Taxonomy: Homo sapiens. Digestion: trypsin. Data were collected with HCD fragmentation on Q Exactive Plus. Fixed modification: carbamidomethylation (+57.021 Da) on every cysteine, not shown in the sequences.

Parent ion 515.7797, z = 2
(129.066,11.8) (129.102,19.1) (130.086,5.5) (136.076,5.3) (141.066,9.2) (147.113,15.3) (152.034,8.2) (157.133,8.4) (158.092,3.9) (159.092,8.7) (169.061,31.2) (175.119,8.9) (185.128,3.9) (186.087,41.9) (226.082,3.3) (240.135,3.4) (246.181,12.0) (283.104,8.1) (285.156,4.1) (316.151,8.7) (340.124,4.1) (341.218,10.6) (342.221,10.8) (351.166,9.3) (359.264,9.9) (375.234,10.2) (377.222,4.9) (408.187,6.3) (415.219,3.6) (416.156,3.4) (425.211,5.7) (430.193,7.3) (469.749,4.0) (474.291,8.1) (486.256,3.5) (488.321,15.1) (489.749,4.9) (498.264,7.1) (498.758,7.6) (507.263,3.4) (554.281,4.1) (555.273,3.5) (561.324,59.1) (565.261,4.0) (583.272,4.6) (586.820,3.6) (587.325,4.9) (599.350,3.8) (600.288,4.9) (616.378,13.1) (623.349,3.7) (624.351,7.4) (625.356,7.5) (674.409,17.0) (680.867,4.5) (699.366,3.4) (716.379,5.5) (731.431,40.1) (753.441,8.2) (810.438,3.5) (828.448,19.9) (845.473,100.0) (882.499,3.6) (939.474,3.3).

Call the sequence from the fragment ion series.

For precursor m/z 515.7797 and charge 2+: neutral mass 1029.545 Da.

y ladder from the C-terminus, baseline water + proton = 19.018:
y1 147.113: +128.095 = K
y2 246.181: +99.068 = V
y3 359.264: +113.083 = L/I
y4 474.291: +115.027 = D
y5 561.324: +87.033 = S
y6 674.409: +113.085 = L/I
y7 731.431: +57.022 = G
y8 845.473: +114.042 = N
From the last y ion to the whole peptide (MH+): 185.08 = possibly A + N, or G + Q

That gives [185.08]NGLSDLVK; these steps do not settle the rest. Any L could be I.

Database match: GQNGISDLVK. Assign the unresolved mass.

185.08 Da is GQ, whose residues add up to 185.080.
Calculated mass 1029.545 Da; observed 1029.545 Da.

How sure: secure, 99%
Peak annotations: 129.102 [y1-H2O] | 130.086 [y1-NH3] | 147.113 [y1] | 158.092 [a2] | 169.061 [b2-NH3] | 186.087 [b2] | 246.181 [y2] | 283.104 [b3-NH3] | 285.156 [int(NGI)] | 316.151 [int(ISD)] | 340.124 [b4-NH3] | 359.264 [y3] | 415.219 [int(SDLV)] | 474.291 [y4] | 507.263 [p-NH3++] | 561.324 [y5] | 674.409 [y6] | 731.431 [y7] | 828.448 [y8-NH3] | 845.473 [y8]